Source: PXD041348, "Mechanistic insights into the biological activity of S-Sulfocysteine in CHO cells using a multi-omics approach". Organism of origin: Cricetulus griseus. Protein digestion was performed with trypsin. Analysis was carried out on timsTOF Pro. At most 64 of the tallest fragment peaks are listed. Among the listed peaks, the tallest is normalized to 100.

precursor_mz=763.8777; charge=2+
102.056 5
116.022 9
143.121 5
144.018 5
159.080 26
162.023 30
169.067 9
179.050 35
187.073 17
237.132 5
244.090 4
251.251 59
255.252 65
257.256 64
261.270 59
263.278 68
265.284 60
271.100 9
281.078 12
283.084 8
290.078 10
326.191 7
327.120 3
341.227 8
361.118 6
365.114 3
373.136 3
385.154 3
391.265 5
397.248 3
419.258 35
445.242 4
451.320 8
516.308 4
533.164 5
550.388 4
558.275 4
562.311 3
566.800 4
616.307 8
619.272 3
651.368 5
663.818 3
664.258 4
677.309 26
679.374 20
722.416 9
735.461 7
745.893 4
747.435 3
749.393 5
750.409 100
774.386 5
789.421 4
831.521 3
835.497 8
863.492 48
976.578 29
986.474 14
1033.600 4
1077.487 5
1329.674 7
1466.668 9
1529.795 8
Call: (+304.21)-NPYALLGEGEC(+57.02)
Probability correct: 0.99
Error: +0.1 ppm; Matched intensity: 33%; Bond coverage: 9 of 10; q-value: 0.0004; Measured neutral mass: 1525.741 Da
Interpreted peaks: {"102.056": "immonium E", "179.050": "y1", "290.078": "y2-H2O", "365.114": "y3", "373.136": "int GEGE", "391.265": "a1", "419.258": "b1", "445.242": "int PYAL", "516.308": "b2", "533.164": "y5-H2O", "651.368": "a3", "664.258": "y6", "679.374": "b3", "722.416": "a4", "750.409": "b4", "835.497": "a5", "863.492": "b5", "976.578": "b6", "1033.600": "b7"}